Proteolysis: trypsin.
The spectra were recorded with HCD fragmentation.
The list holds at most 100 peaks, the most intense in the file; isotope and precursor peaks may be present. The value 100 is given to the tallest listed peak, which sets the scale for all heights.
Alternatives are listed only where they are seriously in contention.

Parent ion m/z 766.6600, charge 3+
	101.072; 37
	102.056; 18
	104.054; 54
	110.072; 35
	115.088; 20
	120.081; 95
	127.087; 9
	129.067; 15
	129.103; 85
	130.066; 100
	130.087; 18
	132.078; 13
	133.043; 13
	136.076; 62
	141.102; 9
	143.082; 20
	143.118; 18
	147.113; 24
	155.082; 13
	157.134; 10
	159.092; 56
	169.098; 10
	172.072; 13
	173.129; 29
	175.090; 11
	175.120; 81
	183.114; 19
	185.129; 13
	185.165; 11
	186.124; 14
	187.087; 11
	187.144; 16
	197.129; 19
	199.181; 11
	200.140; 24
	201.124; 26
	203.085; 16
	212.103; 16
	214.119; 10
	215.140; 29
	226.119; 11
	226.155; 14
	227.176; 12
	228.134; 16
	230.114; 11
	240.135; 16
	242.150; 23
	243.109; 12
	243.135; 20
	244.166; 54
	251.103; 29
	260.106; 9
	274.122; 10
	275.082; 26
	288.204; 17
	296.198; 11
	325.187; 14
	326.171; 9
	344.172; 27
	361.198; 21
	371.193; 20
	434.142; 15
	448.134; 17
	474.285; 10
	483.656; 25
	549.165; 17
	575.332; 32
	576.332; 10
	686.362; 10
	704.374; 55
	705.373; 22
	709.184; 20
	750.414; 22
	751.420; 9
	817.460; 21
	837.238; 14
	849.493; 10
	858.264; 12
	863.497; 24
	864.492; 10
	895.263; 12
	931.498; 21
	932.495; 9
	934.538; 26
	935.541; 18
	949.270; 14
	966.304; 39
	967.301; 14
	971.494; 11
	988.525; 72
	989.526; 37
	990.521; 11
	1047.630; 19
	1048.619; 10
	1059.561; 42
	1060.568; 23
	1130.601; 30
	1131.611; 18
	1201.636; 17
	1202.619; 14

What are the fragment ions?
102.056 [immonium E], 104.054 [immonium M], 133.043 [immonium C(cam)], 159.092 [immonium W], 175.120 [y1], 214.119 [internal AAA], 243.109 [internal AGN], 274.122 [internal AMA], 275.082 [b2], 344.172 [y2-NH3], 361.198 [y2], 474.285 [y3], 575.332 [y4], 576.332 [y4 isotope], 686.362 [y5-H2O], 704.374 [y5], 705.373 [y5 isotope], 709.184 [b5], 817.460 [y6], 895.263 [b6], 931.498 [y7], 932.495 [y7 isotope], 949.270 [b7-NH3], 966.304 [b7], 967.301 [b7 isotope], 971.494 [y8-NH3], 988.525 [y8], 989.526 [y8 isotope], 990.521 [y8 2nd isotope], 1059.561 [y9], 1060.568 [y9 isotope], 1130.601 [y10], 1131.611 [y10 isotope], 1201.636 [y11]

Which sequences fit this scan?
NC(+57.02)NC(+57.02)C(+57.02)WAMAAAGNIETLWR (0.99)

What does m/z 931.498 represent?
m/z 931.498 is identified as y7, representing the last 7 residues (NIETLWR), charge 1+.